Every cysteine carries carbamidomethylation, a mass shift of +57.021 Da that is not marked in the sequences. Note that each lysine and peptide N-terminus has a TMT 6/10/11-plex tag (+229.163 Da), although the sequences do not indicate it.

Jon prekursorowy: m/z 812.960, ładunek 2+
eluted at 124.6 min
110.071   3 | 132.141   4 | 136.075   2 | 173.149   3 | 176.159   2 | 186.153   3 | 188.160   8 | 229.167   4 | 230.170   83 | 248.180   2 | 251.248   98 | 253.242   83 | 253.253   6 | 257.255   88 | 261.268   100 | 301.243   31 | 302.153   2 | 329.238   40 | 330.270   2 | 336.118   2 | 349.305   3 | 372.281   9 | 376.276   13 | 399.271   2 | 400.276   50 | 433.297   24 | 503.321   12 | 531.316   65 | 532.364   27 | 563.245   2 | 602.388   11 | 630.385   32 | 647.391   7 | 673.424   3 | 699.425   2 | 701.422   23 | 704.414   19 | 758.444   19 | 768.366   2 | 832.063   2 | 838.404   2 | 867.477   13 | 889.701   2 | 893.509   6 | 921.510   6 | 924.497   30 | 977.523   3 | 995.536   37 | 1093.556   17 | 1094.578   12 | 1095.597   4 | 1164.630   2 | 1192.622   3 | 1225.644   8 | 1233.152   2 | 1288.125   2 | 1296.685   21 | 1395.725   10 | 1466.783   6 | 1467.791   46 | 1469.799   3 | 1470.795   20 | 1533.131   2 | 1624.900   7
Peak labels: [(136.075, "imm Y"), (230.170, "intact tag"), (301.243, "a1"), (302.153, "int. AMV"), (329.238, "b1"), (336.118, "int. YGD"), (372.281, "a2"), (376.276, "y1"), (400.276, "b2"), (433.297, "y2"), (503.321, "a3"), (531.316, "b3"), (532.364, "y3"), (602.388, "a4"), (630.385, "b4"), (647.391, "y4"), (673.424, "a5"), (701.422, "b5"), (704.414, "y5"), (758.444, "b6"), (867.477, "y6"), (893.509, "a7"), (921.510, "b7"), (924.497, "y7"), (977.523, "y8-H2O"), (995.536, "y8"), (1093.556, "b9"), (1164.630, "a10"), (1192.622, "b10"), (1225.644, "y10"), (1296.685, "y11")]
Interpretation: VAMVAGYGDVGK
Match probability: 99%
Share of listed intensity explained: 53% | Cleavages seen: 11 of 11 | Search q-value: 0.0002 | Taxon: Mytilus galloprovincialis | Observed mass: 1623.905 Da | Order taken from the database: none

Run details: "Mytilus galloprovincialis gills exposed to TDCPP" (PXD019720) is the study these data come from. Species sampled: Mytilus galloprovincialis. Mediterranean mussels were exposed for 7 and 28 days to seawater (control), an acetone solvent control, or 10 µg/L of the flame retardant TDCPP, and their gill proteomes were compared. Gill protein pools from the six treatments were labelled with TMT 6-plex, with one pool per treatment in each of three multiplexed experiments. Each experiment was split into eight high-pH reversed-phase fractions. The sample: run type: fraction series; material: gills; mixed conditions: control, solvent control (acetone) and TDCPP 10 µg/L at 7 and 28 days; extract: high pH reversed-phase peptide fraction; fraction: fraction 6. The peptides result from digestion with trypsin. Mass spectrometer: LTQ Orbitrap Elite.